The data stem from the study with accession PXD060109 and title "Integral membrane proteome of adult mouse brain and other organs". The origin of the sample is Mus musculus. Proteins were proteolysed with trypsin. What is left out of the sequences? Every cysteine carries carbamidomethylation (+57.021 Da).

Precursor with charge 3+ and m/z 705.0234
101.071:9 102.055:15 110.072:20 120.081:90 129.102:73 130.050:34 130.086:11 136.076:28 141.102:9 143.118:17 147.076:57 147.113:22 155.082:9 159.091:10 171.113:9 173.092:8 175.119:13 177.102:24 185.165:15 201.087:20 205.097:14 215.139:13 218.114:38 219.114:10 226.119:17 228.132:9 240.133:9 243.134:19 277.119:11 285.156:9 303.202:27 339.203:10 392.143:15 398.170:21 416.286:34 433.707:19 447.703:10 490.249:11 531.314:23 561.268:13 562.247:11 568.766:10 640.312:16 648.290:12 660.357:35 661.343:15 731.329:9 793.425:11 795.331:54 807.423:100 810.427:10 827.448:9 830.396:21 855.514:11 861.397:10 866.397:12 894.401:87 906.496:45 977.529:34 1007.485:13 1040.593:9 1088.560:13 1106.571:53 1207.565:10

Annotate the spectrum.
y1 +K = 147.113; y3 +GV = 303.202; y4 +L = 416.286; y5 +D = 531.314; y6 +E = 660.357; y7 +F = 807.423; y8 +V = 906.496; y9 +A = 977.529; y10 +E = 1106.571; b2 +GF = 205.097; b7 = 795.331; b7²⁺ = 398.170; b8 +V = 894.401; b8²⁺ = 447.703; b9 +I = 1007.485; b10²⁺ +E = 568.766; b11 +A = 1207.565; y1-H2O = 129.102; y1-NH3 = 130.086; y10-H2O = 1088.560; a2 = 177.102; internal-AV-CO = 143.118; internal-AV = 171.113; internal-EA-CO = 173.092; internal-EA = 201.087; internal-IE-CO = 215.139; internal-IE = 243.134; internal-FE = 277.119; internal-FED = 392.143; imm(E) = 102.055; imm(F) = 120.081

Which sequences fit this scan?
GFEKADM[Oxidation]VIEAVFEDLGVK
Assignment confidence: 0.99

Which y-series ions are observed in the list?
y1, y3, y4, y5, y6, y7, y8, y9 and y10.